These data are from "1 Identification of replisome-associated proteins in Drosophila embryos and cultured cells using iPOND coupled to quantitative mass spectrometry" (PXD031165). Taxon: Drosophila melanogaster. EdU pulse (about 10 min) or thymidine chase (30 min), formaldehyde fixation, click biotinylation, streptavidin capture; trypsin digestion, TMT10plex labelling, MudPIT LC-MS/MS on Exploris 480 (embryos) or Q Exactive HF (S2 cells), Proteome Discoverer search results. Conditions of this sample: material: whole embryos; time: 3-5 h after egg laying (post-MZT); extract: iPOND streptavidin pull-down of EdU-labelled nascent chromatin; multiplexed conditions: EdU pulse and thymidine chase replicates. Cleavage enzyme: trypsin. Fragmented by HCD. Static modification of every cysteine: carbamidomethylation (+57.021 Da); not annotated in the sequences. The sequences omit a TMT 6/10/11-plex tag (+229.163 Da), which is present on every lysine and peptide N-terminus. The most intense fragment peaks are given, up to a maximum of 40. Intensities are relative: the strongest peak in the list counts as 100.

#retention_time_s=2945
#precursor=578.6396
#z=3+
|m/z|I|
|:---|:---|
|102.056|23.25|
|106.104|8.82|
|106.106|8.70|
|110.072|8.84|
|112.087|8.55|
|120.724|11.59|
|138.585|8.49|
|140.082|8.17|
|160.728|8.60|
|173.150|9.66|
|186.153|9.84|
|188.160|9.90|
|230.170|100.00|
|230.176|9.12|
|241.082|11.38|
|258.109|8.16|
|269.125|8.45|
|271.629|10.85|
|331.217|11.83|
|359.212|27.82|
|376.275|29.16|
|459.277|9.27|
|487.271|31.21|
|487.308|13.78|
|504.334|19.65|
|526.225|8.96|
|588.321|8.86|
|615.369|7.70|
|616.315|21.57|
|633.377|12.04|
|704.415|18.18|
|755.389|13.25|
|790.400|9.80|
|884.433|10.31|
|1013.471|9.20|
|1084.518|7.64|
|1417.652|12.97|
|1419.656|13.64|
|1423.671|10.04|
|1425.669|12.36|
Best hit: EQEREEAEQK
Est. probability: 99%
PTMs: only the fixed ones | Elemental formula: C66[13C]8H122N18[15N]2O27 | Error: -1.6 ppm | Share of listed intensity explained: 66% | Bonds covered: 7 of 9
Peak identities: {"102.056": "imm E", "112.087": "imm R-17", "230.170": "tag ion", "258.109": "int(QE)", "331.217": "a1", "359.212": "b1", "376.275": "y1", "459.277": "a2", "487.271": "b2", "487.308": "y2-17", "504.334": "y2", "588.321": "a3", "615.369": "y3-18", "616.315": "b3", "633.377": "y3", "704.415": "y4", "755.389": "b4-17", "884.433": "b5-17", "1013.471": "b6-17", "1084.518": "b7-17"}